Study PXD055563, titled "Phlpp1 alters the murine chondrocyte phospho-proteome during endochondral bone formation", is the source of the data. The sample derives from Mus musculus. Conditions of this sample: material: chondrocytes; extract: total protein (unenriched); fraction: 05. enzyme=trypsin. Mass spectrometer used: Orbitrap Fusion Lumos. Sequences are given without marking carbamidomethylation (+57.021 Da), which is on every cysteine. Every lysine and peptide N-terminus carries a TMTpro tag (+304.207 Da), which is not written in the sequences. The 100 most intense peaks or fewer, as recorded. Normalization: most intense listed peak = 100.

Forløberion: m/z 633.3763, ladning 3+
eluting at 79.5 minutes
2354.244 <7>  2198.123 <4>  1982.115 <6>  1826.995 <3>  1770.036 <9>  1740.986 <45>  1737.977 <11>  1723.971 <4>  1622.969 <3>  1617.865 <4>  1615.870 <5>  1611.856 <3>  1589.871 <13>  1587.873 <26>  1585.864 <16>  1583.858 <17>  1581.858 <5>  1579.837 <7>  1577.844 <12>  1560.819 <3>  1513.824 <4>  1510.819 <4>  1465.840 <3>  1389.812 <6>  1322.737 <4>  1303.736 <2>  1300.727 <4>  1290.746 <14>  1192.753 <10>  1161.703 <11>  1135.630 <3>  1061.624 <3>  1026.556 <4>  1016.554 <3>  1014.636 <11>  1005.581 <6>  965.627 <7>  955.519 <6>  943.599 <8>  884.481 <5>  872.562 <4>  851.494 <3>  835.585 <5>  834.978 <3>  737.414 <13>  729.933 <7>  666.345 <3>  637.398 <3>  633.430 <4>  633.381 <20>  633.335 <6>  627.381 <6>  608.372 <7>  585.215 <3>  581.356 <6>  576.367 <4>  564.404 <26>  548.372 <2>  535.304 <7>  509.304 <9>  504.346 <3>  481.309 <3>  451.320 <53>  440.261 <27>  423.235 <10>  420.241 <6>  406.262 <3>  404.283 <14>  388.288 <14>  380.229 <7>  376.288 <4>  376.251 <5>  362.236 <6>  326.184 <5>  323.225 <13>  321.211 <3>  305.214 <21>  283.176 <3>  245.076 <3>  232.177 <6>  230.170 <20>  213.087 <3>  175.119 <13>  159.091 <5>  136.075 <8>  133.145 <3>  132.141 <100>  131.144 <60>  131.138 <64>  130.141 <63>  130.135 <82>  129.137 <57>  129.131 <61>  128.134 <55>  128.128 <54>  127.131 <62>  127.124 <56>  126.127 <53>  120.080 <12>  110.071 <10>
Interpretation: GFVEFAAKPPAR 0.99
Mods: only the fixed ones
Monoisotopic mass: 1897.1071 Da
Error: -0.0 ppm
Matched intensity: 65%
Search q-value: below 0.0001
Protein match: Paraspeckle component 1 (Pspc1, Q8R326)
Taxon: Mus musculus
Neutral mass: 1897.107 Da
Marked peaks:
reporter ion: 132.141
reporter ion: 130.135
reporter ion: 131.138
reporter ion: 130.141
reporter ion: 127.131
reporter ion: 129.131
reporter ion: 131.144
reporter ion: 129.137
reporter ion: 127.124
reporter ion: 128.134
reporter ion: 128.128
reporter ion: 126.127
y4: 440.261
whole tag: 305.214
y9: 1290.746
b4: 737.414
y1: 175.119
Imm-F: 120.080
y8: 1161.703
y7: 1014.636
y4-NH3: 423.235
b2: 509.304
y6: 943.599
b3: 608.372
b8 2+: 729.933
b1: 362.236
y10: 1389.812
y8 2+: 581.356
b6: 955.519
b5: 884.481
y3-NH3: 326.184
b7: 1026.556
y5: 872.562
a2: 481.309
reporter ion: 133.145